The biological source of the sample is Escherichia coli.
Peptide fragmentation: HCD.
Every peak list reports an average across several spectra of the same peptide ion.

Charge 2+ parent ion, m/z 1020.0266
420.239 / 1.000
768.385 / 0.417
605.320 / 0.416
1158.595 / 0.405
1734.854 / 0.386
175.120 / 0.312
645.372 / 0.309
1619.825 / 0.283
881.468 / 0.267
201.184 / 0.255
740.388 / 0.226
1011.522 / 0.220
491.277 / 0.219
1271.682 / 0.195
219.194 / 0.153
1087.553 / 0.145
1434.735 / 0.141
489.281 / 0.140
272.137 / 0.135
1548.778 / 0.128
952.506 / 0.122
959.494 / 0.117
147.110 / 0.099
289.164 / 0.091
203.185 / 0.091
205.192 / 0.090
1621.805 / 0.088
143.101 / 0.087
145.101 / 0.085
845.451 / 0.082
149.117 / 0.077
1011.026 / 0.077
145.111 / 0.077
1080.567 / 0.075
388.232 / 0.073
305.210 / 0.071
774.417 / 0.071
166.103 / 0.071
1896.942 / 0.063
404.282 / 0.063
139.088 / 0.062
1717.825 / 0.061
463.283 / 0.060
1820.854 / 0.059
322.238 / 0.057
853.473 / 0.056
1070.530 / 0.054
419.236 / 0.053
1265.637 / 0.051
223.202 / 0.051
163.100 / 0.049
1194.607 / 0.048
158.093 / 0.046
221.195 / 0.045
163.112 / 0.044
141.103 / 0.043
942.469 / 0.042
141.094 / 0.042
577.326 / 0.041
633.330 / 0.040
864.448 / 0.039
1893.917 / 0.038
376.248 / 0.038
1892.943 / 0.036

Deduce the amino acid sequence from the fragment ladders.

Precursor m/z 1020.0266 at 2+ works out to 2038.039 Da neutral mass.

y ladder as read from the C-terminus, with water plus a proton (19.018) as the base:
y1 175.120: +156.102 = R
y2 289.164: +114.044 = N
y3 388.232: +99.068 = V
y4 489.281: +101.049 = T
y ion 645.372: +156.091 = perhaps R, or G + V (order unknown)
y ion 774.417: +129.045 = E
y ion 845.451: +71.034 = A
y ion 959.494: +114.043 = N
y ion 1087.553: +128.059 = Q
y ion 1158.595: +71.042 = A
y ion 1271.682: +113.087 = L/I
y ion 1434.735: +163.053 = Y
y ion 1548.778: +114.043 = N
y ion 1619.825: +71.047 = A
How far from the last y ion to MH+? 419.22 = D with the terminal +304.21

b series (read from the N-terminus; start 1.007, a proton):
b1 420.239: +419.232 = D with the terminal +304.21
b2 491.277: +71.038 = A
b3 605.320: +114.043 = N
b4 768.385: +163.065 = Y
b5 881.468: +113.083 = L/I
b6 952.506: +71.038 = A
b7 1080.567: +128.061 = Q
b8 1194.607: +114.040 = N
b9 1265.637: +71.030 = A

These steps get as far as [iTRAQ8plex]-DANYLAQNAE[156.091]TVNR, leaving the gaps open. L is written for L/I.

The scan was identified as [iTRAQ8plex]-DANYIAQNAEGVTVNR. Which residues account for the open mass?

- GV: calculated 156.090, observed 156.091
The peptide's calculated mass is 2038.039 Da.

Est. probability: 99%
Explained peaks: 175.12 (y1); 289.16 (y2); 388.23 (y3); 489.28 (y4); 645.37 (y6); 774.42 (y7); 845.45 (y8); 959.49 (y9); 1087.55 (y10); 1158.60 (y11); 1271.68 (y12); 1434.74 (y13); 1548.78 (y14); 1619.83 (y15); 420.24 (b1); 491.28 (b2); 605.32 (b3); 768.39 (b4); 881.47 (b5); 952.51 (b6); 1080.57 (b7); 1194.61 (b8); 1265.64 (b9); 158.09 (y1-NH3); 272.14 (y2-NH3); 942.47 (y9-NH3); 1070.53 (y10-NH3); 864.45 (b5-NH3); 463.28 (a2); 577.33 (a3); 740.39 (a4); 853.47 (a5); 1011.03 (precursor-H2O++); 1011.52 (precursor-NH3++); 305.21 (whole tag)